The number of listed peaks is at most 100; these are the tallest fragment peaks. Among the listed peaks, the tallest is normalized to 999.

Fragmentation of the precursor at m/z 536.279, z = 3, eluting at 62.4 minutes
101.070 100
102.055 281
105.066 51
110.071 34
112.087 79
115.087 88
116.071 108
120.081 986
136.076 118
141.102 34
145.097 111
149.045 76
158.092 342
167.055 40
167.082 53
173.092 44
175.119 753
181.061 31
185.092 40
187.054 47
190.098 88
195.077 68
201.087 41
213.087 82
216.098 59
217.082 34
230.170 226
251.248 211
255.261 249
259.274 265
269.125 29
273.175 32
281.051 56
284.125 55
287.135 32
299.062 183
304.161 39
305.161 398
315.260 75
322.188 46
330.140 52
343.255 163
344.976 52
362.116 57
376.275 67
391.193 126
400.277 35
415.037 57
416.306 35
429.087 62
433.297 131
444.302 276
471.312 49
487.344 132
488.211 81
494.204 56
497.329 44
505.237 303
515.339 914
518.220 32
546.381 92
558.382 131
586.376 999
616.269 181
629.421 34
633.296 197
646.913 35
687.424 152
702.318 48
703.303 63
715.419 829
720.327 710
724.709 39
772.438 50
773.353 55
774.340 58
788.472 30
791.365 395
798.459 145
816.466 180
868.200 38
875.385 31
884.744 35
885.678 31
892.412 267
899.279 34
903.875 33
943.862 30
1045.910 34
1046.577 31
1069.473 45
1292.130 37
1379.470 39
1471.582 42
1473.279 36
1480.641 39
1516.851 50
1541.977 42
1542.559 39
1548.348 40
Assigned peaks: 175.119: y1 +R, 304.161: y2 +E, 391.193: y3 +S, 505.237: y4 +N, 633.296: y5 +Q, 720.327: y6 +S, 791.365: y7 +A, 892.412: y8 +T, 343.255: b1 +(+229.16)-L, 444.302: b2 +T, 515.339: b3 +A, 586.376: b4 +A, 715.419: b5 +E, 816.466: b6 +T, 158.092: y1-17, 287.135: y2-17, 488.211: y4-17, 616.269: y5-17, 702.318: y6-18, 703.303: y6-17, 773.353: y7-18, 774.340: y7-17, 875.385: y8-17, 497.329: b3-18, 798.459: b6-18, 315.260: a1, 416.306: a2, 487.344: a3, 558.382: a4, 687.424: a5, 788.472: a6, 145.097: TA-28 internal, 173.092: TA internal, 201.087: AE internal, 216.098: SQ internal, 217.082: SE internal, 330.140: SQN internal, 101.070: Q immonium, 102.055: E immonium, 112.087: R-17 immonium, 230.170: intact tag
Proposed peptides:
1. (+229.16)-LTAAETASQNSER	99%
Mods: a TMT 6/10/11-plex tag on the N-terminus
Calculated mass: 1605.8161 Da
Matched intensity: 64%
Bonds covered: 12 of 12
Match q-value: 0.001
Protein match: Laminin, gamma 1 (MGAL_10B079776, A0A8B6GPC6)
Protein's organism: Mytilus galloprovincialis
Observed mass: 1605.815 Da
Order not shown by the fragments: none

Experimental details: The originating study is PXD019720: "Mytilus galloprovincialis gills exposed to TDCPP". Sample origin: Mytilus galloprovincialis. Experimental condition: run type: fraction series; material: gills; mixed conditions: control, solvent control (acetone) and TDCPP 10 µg/L at 7 and 28 days; extract: high pH reversed-phase peptide fraction; fraction: fraction 2. Protein cleavage by trypsin. The measurements were made on LTQ Orbitrap Elite.